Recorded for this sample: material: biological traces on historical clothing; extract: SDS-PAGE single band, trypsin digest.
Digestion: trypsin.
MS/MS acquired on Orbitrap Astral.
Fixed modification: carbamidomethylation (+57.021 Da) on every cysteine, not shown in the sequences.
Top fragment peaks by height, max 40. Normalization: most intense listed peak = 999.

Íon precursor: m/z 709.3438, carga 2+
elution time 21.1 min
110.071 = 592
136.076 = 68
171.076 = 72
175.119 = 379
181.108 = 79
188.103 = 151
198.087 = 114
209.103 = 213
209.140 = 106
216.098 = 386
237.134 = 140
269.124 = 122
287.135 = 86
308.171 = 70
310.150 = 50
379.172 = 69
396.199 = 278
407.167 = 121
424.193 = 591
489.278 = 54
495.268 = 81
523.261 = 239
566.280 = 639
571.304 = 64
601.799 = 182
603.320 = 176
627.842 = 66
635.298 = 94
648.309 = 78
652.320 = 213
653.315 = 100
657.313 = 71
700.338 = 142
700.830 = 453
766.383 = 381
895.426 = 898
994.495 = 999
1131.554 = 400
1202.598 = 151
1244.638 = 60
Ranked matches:
- NTAHVEYNSNIR	0.99
Molecular formula: C59H92N20O21
Share of listed intensity explained: 93%
Backbone bonds with an ion: 9 of 11
Termini: one end was not made by the enzyme
Assignments: Imm-H (110.071); Imm-Y (136.076); y1 (175.119); int(AH-CO) (181.108); a2 (188.103); b2-H2O (198.087); int(AH) (209.103); int(HV-CO) (209.140); b2 (216.098); int(HV) (237.134); b3-H2O (269.124); b3 (287.135); int(AHV) (308.171); int(TAH) (310.150); a4 (396.199); b4-NH3 (407.167); b4 (424.193); y4 (489.278); a5 (495.268); b5 (523.261); y9++ (566.280); y10++ (601.799); y5 (603.320); y11++ (652.320); p-H2O++ (700.338); p-NH3++ (700.830); y6 (766.383); y7 (895.426); y8 (994.495); y9 (1131.554); y10 (1202.598)